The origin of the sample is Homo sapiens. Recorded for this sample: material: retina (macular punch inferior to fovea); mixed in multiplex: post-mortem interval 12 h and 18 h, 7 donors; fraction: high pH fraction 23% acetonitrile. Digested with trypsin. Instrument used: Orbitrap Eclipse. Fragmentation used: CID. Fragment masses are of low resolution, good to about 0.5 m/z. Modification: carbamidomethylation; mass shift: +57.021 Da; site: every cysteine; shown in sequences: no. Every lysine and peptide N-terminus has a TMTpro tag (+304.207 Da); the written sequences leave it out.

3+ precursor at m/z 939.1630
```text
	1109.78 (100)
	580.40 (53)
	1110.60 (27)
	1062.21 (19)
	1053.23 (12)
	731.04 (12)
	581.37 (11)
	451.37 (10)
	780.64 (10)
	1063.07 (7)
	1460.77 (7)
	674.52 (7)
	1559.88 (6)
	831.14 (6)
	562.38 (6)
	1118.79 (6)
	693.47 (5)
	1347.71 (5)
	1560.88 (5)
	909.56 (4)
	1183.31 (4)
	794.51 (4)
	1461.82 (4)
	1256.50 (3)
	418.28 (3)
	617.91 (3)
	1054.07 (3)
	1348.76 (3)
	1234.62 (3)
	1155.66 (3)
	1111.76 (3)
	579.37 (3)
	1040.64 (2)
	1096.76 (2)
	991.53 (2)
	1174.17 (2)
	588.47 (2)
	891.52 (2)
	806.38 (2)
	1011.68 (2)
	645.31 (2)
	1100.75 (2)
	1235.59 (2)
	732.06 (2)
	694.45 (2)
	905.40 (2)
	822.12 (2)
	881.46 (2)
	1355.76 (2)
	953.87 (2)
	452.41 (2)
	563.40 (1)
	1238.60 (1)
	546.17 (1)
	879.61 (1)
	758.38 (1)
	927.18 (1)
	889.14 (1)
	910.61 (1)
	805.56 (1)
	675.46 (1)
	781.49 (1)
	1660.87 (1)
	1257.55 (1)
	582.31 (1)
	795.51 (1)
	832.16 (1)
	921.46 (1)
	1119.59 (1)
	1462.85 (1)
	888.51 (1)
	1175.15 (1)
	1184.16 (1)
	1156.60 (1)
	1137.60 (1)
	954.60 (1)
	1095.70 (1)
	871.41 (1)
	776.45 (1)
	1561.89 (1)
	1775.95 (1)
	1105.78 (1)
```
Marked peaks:
451.37 → y1+
580.40 → y2+
693.47 → y3+
794.51 → y4+
909.56 → y5+
1040.64 → y6+
1155.66 → y7+
418.28 → b1+
588.47 → b3+
991.53 → b7+
1234.62 → b10+
617.91 → b10++
1347.71 → b11+
674.52 → b11++
1460.77 → b12+
731.04 → b12++
1559.88 → b13+
780.64 → b13++
1660.87 → b14+
831.14 → b14++
1775.95 → b15+
1062.21 → b18++
1118.79 → b19++
1183.31 → b20++
562.38 → y2-H2O+
1053.23 → b18-H2O++
1109.78 → b19-H2O++
1174.17 → b20-H2O++
452.41 → y1+ isotope
563.40 → y2-H2O+ isotope
581.37 → y2+ isotope
694.45 → y3+ isotope
795.51 → y4+ isotope
910.61 → y5+ isotope
1156.60 → y7+ isotope
1235.59 → b10+ isotope
1348.76 → b11+ isotope
1461.82 → b12+ isotope
1560.88 → b13+ isotope
Possible identities:
* IGLGCGEGGEIIVTDMDTIEK, 99%
PTMs: only the fixed ones | Chemical formula: C108[13C]14H205N25[15N]4O41S2 | Theoretical neutral mass: 2814.4640 Da | Bonds covered: 14 of 20 | From protein: Ubiquitin-like modifier-activating enzyme 1 (UBA1, P22314) | Organism: Homo sapiens | Precursor neutral mass: 2814.467 Da | Termini: one end was not made by the enzyme | Order taken from the database: G2-L3, G4-E7, G8-E10